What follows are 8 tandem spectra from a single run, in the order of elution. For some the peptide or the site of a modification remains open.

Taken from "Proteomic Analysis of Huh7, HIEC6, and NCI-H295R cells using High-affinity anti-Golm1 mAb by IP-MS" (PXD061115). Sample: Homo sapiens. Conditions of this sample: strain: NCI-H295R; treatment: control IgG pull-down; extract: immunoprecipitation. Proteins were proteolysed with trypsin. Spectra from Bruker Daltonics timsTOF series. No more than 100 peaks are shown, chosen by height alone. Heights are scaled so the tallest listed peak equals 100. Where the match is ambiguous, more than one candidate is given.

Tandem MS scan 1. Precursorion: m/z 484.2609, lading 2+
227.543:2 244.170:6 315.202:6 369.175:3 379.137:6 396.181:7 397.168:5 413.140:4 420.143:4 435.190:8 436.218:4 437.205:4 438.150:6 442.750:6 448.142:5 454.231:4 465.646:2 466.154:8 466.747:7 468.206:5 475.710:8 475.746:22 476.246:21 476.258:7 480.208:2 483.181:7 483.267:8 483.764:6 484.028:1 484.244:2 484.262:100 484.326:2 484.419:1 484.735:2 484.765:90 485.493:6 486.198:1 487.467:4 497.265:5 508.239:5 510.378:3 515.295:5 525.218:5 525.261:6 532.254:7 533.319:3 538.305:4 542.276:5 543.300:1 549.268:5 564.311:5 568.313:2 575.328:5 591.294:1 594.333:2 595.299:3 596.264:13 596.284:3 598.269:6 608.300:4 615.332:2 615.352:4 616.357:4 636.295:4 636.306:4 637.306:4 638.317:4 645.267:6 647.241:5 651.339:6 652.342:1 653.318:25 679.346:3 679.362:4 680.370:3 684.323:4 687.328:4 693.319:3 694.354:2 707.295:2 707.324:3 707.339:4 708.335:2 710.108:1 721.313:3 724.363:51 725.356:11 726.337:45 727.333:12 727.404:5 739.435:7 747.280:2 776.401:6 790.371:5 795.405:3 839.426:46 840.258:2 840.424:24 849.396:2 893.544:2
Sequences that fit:
1. KLN[Ammonia-loss]DAQAPK, 30%
Marked peaks: 484.26 -> parent^2+, 724.36 -> b7, 839.43 -> y8, 726.34 -> y7, 653.32 -> b6, 840.42 -> y8 iso1, 475.75 -> parent-NH3^2+, 476.25 -> parent-NH3^2+ iso1, 315.20 -> y3, 244.17 -> y2, 525.26 -> b5, 497.27 -> y5-NH3, 508.24 -> b5-NH3, 437.21 -> b4-NH3, 454.23 -> b4, 707.34 -> b7-NH3, 636.30 -> b6-NH3, 436.22 -> b4-H2O

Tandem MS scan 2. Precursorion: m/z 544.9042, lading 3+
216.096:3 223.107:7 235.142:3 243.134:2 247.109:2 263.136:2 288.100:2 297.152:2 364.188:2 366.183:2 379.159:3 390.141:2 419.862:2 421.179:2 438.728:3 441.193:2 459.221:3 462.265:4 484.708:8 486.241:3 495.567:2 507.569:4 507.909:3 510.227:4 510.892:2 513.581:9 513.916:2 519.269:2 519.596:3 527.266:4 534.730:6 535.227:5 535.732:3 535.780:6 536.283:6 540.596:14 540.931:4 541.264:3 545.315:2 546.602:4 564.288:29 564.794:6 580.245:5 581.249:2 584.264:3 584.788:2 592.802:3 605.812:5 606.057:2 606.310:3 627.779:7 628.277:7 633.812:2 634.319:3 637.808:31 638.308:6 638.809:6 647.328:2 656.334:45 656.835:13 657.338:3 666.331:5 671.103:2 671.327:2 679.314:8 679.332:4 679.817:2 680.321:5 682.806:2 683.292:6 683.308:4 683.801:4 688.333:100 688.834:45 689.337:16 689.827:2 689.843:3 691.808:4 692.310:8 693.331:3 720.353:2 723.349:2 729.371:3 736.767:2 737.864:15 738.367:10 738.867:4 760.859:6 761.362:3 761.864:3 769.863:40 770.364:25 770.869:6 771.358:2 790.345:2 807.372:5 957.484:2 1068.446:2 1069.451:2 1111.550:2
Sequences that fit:
1. SYQSVTC[Carbamidomethyl]QVTHEGH, 90%
Marked peaks: 679.31 -> y6, 627.78 -> y11^2+, 628.28 -> y11^2+ iso1, 223.11 -> a2, 683.29 -> y12-NH3^2+, 534.73 -> y9^2+, 680.32 -> y6 iso1, 580.25 -> y5, 535.23 -> y9^2+ iso1, 807.37 -> y7, 691.81 -> y12^2+, 535.73 -> y9^2+ iso2, 584.26 -> y10^2+, 379.16 -> b3, 1069.45 -> y9 iso1, 1068.45 -> y9, 790.35 -> y7-NH3, 581.25 -> y5 iso1, 682.81 -> y12-H2O^2+

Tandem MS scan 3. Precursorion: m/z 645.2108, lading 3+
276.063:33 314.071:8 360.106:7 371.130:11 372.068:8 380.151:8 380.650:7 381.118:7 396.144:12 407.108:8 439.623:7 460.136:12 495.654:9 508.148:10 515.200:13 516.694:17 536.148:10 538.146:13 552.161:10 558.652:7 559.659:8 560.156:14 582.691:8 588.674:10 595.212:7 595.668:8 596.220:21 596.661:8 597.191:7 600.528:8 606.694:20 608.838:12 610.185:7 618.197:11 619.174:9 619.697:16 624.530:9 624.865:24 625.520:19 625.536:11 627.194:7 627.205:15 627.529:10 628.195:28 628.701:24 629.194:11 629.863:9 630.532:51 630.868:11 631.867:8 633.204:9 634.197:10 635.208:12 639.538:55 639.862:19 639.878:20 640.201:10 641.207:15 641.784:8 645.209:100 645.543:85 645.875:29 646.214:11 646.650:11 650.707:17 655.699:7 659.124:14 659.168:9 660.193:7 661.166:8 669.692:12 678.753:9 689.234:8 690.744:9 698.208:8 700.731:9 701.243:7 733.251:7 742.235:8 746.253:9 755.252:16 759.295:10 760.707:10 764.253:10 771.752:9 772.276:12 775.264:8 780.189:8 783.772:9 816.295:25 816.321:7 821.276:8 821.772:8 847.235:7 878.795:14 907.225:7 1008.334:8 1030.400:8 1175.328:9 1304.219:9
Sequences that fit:
1. C[Carbamidomethyl]DMEVSC[Carbamidomethyl]PDGYTC[Carbamidomethyl]C[Carbamidomethyl]R plus an aluminium ion in place of three protons (+23.958 Da), site not determined, 90%
Marked peaks: 645.21 -> parent^3+, 645.54 -> parent^3+ iso1, 639.54 -> parent-NH3^3+, 276.06 -> b2, 645.88 -> parent^3+ iso2, 596.22 -> y4, 639.88 -> parent-NH3^3+ iso1, 606.69 -> y9^2+, 755.25 -> y12-H2O^2+, 641.21 -> y10-H2O^2+, 878.80 -> y14-NH3^2+, 635.21 -> b5, 646.21 -> parent^3+ iso3, 508.15 -> a4, 536.15 -> b4, 764.25 -> y12^2+, 759.30 -> y5, 690.74 -> y11-H2O^2+, 1175.33 -> b10, 380.15 -> y5^2+, 407.11 -> b3, 821.77 -> y13-NH3^2+ iso1, 821.28 -> y13-NH3^2+, 380.65 -> y5^2+ iso1, 816.32 -> y6

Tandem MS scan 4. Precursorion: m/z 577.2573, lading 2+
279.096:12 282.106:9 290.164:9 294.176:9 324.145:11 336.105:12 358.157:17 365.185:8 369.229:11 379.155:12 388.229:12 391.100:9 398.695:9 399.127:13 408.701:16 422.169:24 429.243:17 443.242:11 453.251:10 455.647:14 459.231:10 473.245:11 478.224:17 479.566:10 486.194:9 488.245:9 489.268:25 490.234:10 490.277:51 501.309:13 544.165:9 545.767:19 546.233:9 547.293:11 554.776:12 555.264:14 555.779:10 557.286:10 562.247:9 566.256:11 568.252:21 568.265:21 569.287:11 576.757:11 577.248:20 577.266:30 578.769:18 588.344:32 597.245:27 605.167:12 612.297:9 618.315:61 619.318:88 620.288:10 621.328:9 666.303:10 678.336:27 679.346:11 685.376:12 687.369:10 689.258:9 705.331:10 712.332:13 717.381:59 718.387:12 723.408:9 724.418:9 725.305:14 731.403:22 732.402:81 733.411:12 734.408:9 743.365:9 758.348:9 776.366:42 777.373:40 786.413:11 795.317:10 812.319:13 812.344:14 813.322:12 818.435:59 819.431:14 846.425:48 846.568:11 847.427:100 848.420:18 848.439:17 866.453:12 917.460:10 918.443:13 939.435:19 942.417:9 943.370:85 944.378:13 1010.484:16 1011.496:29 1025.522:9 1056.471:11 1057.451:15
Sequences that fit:
1. PIMSQC[Carbamidomethyl]FDR, 80%
Marked peaks: 943.37 -> y7, 577.27 -> parent^2+, 597.25 -> y4, 568.25 -> parent-H2O^2+, 812.34 -> y6, 725.31 -> y5, 944.38 -> y7 iso1, 1056.47 -> y8, 795.32 -> y6-NH3, 557.29 -> b5

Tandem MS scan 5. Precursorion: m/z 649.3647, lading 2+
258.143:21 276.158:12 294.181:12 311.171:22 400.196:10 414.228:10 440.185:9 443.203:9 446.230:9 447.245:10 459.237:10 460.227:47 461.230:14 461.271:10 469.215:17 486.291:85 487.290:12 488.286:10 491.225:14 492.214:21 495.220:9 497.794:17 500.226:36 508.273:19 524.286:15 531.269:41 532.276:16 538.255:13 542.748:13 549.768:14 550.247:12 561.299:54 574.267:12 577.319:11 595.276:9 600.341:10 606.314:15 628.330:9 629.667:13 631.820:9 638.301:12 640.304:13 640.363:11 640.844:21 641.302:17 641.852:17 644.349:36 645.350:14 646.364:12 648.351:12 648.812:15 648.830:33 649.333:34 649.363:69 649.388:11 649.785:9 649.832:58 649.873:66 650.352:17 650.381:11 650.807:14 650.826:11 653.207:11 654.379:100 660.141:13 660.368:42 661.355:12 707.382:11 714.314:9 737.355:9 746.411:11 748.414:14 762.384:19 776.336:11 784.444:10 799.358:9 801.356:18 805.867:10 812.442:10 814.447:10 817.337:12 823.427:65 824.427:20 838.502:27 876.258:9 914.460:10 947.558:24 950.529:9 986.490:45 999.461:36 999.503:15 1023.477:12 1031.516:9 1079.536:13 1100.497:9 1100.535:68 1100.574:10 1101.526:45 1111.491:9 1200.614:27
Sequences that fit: none found

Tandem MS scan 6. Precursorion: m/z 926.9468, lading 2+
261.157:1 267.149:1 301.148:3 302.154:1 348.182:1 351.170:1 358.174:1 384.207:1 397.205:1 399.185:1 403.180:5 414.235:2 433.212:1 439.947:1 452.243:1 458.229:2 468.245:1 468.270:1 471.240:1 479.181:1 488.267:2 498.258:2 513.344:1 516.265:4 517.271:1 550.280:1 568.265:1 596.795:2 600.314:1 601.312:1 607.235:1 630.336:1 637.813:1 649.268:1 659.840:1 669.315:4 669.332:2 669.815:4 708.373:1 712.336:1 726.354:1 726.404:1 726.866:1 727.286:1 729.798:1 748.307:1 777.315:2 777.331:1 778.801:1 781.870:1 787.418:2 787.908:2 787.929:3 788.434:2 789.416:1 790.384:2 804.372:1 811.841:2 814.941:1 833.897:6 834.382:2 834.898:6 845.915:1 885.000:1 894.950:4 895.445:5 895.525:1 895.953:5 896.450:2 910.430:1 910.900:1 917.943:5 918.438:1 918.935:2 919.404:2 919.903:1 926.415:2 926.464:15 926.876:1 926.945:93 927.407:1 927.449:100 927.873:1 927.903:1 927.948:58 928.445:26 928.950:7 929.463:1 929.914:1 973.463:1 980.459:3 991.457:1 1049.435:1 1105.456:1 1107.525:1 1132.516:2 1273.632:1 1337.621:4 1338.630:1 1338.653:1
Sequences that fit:
1. SVSELPIM[Oxidation]HQDWLN[Ammonia-loss]GK, 60%
Marked peaks: 927.45 -> parent^2+ iso1, 926.95 -> parent^2+, 927.95 -> parent^2+ iso2, 928.45 -> parent^2+ iso3, 833.90 -> y14^2+, 403.18 -> b4, 895.95 -> parent-CH4SO^2+ iso2, 895.45 -> parent-CH4SO^2+ iso1, 917.94 -> parent-H2O^2+, 669.82 -> y11^2+ iso1, 894.95 -> parent-CH4SO^2+, 1337.62 -> y11, 516.27 -> b5, 669.32 -> y11^2+, 301.15 -> y3, 980.46 -> y8, 896.45 -> parent-CH4SO^2+ iso3, 488.27 -> a5, 790.38 -> y13^2+, 414.24 -> y4, 498.26 -> b5-H2O, 781.87 -> y13-NH3^2+, 1273.63 -> y11-CH4SO, 517.27 -> b5 iso1, 1338.63 -> y11 iso1, 600.31 -> y5, 397.21 -> y4-NH3, 918.44 -> parent-H2O^2+ iso1, 726.40 -> b7, 302.15 -> y3 iso1

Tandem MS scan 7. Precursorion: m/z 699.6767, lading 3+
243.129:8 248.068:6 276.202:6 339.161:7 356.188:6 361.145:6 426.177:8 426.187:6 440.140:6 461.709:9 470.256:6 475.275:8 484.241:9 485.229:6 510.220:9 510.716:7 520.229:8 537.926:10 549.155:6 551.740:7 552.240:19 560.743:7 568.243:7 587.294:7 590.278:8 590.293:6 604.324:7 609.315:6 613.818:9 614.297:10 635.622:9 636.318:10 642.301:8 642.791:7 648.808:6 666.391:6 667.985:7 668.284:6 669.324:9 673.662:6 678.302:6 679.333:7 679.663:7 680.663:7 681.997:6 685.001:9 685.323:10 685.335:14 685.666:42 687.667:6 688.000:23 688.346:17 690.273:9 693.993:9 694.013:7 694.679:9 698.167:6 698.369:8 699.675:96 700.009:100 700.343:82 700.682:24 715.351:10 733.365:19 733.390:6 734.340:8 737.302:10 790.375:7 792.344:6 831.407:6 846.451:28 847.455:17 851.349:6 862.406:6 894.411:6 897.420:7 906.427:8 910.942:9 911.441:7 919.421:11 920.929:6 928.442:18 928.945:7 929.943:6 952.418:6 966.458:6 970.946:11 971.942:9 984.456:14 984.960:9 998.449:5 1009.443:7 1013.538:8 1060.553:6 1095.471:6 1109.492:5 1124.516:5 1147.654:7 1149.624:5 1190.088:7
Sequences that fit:
1. LQNELDNVSTLLEEAEKK with an aluminium ion in place of three protons (+23.958 Da); the site is not settled, 90%
Marked peaks: 700.01 -> parent^3+ iso1, 699.68 -> parent^3+, 700.34 -> parent^3+ iso2, 846.45 -> y7, 700.68 -> parent^3+ iso3, 733.37 -> y6, 928.44 -> y16^2+, 847.46 -> y7 iso1, 919.42 -> y16-H2O^2+, 737.30 -> b6, 715.35 -> y6-H2O, 475.28 -> y4, 928.95 -> y16^2+ iso1, 587.29 -> y5-NH3, 604.32 -> y5, 694.01 -> parent-NH3^3+, 339.16 -> b3-NH3, 851.35 -> b7, 485.23 -> b4, 356.19 -> b3, 862.41 -> y15-H2O^2+

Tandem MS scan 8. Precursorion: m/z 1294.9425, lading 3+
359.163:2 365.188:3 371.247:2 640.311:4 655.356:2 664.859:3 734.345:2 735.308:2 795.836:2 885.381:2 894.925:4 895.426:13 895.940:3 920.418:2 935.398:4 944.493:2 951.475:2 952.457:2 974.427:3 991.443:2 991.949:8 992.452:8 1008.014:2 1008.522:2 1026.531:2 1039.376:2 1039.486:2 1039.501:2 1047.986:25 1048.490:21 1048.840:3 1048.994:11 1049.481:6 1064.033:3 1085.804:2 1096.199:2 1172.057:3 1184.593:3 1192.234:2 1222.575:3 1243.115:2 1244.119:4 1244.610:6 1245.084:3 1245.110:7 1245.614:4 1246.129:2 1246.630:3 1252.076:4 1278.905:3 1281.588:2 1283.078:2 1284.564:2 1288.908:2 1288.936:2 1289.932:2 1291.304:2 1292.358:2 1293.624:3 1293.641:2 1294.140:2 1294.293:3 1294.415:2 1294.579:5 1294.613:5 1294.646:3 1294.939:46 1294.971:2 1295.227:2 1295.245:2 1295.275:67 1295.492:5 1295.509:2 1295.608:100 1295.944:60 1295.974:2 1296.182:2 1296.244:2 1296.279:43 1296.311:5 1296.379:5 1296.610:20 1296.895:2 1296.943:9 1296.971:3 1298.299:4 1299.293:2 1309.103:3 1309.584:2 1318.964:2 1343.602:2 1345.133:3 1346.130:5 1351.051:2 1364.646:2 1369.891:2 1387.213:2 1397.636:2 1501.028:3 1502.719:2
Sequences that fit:
1. NMQEPIALHEMDTSN[Deamidated]GVLLPFYDPDTSIIYLC[Carbamidomethyl]GK, 25%
2. N[Deamidated]MQEPIALHEMDTSNGVLLPFYDPDTSIIYLC[Carbamidomethyl]GK, 20%
3. NMQ[Deamidated]EPIALHEMDTSNGVLLPFYDPDTSIIYLC[Carbamidomethyl]GK, 10%
The doubt is over which residue is modified.
Marked peaks under the best match: 1294.94 -> parent^3+, 1047.99 -> b19^2+, 1048.49 -> b19^2+ iso1, 1048.99 -> b19^2+ iso2, 640.31 -> y5, 894.93 -> y15^2+, 1309.10 -> b23^2+, 1288.94 -> parent-H2O^3+, 951.48 -> y16^2+, 1008.01 -> y17^2+, 991.44 -> b18^2+, 1008.52 -> y17^2+ iso1, 1039.49 -> b19-NH3^2+, 1364.65 -> y12-NH3, 885.38 -> b16^2+